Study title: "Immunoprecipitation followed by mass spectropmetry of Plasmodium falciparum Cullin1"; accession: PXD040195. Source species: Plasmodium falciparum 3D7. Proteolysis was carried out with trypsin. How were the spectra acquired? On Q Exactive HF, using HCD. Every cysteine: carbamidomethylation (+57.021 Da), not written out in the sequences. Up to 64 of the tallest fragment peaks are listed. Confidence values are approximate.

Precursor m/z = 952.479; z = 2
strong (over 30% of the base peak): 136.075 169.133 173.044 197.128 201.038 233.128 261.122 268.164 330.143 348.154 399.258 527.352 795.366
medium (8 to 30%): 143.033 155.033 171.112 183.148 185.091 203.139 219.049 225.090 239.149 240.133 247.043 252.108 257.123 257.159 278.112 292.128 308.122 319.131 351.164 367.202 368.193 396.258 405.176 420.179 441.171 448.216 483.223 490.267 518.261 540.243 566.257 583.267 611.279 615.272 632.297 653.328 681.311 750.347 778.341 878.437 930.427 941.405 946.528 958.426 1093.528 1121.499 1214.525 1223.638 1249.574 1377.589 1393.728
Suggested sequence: YPSYGLNYYQQKPVAL
Confidence: near certain, 99%
Molecular formula: C91H130N20O25
Theoretical neutral mass: 1902.9516 Da
Share of listed intensity explained: 46%
Protein match: Kappa-casein (CSN3, P02668)
Protein positions: 56-71
Taxon: Bos taurus
Termini: one end was not made by the enzyme
Order taken from the database: Y1-P2, G5-L6, P13-V14, A15-L16
Labelled peaks: 136.08 -> imm. Y, 203.14 -> y2, 233.13 -> a2, 261.12 -> b2, 268.16 -> internal PVA, 308.12 -> internal SYG, 330.14 -> b3-18, 348.15 -> b3, 396.26 -> internal KPVA, 399.26 -> y4, 405.18 -> internal PSYG, 448.22 -> internal YGLN, 518.26 -> internal PSYGL, 527.35 -> y5, 632.30 -> internal PSYGLN, 778.34 -> b7-17, 795.37 -> b7, 930.43 -> a8, 941.41 -> b8-17, 946.53 -> y8, 958.43 -> b8, 1121.50 -> b9, 1223.64 -> y10, 1377.59 -> b11, 1393.73 -> y12